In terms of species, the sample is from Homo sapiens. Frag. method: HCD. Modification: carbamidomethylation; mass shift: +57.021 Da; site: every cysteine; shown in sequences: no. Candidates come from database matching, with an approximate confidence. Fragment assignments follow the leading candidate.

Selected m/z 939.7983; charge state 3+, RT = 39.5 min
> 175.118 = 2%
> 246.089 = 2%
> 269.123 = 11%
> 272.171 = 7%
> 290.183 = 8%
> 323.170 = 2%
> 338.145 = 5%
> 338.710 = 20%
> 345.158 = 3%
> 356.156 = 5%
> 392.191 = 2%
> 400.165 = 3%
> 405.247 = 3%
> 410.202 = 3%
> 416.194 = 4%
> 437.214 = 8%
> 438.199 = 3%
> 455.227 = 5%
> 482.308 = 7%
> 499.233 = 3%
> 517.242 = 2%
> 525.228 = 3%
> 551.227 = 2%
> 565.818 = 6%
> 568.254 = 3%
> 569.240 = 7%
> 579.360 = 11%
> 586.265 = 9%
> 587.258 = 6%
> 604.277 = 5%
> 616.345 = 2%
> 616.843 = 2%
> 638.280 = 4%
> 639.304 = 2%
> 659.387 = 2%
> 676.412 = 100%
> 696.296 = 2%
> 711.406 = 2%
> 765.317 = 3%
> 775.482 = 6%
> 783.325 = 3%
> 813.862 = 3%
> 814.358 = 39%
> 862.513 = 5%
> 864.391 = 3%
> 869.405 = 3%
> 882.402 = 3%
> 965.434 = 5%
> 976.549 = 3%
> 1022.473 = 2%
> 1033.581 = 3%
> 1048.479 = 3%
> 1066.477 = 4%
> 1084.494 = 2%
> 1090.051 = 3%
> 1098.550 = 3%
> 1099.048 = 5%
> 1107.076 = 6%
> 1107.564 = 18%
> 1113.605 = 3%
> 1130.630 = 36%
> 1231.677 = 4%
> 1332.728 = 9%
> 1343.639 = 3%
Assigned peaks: 175.118 = y1 +R; 272.171 = y2 +P; 482.308 = y4 +PL; 579.360 = y5 +P; 290.183 = y5^2+; 676.412 = y6 +P; 338.710 = y6^2+; 775.482 = y7 +V; 862.513 = y8 +S; 976.549 = y9 +N; 1033.581 = y10 +G; 1130.630 = y11 +P; 565.818 = y11^2+; 1231.677 = y12 +T; 616.345 = y12^2+; 1332.728 = y13 +T; 1107.564 = y23^2+; 345.158 = b3 +VMN; 416.194 = b4 +A; 517.242 = b5 +T; 604.277 = b6 +S; 659.387 = y6-NH3; 1113.605 = y11-NH3; 1098.550 = y23-H2O^2+; 1099.048 = y23-NH3^2+; 499.233 = b5-H2O; 586.265 = b6-H2O; 246.089 = MN internal; 269.123 = PGN internal; 323.170 = PPAG internal; 356.156 = PGNS internal; 405.247 = PPPL internal; 410.202 = PPAGS internal; 455.227 = PGNSV internal; 525.228 = PPAGSN[Deamidated] internal; 616.843 = y12^2+ M+1
Possible sequences:
1. VMNATSPPAGSN[Deamidated]GNSVTTPGNSVPPPLPR (favoured)
2. VMNATSPPAGSNGN[Deamidated]SVTTPGNSVPPPLPR (outside chance)
The doubt is over which residue is modified.
Protein match: WD repeat-containing protein 20 (WDR20, Q8TBZ3)
Neutral mass: 2816.373 Da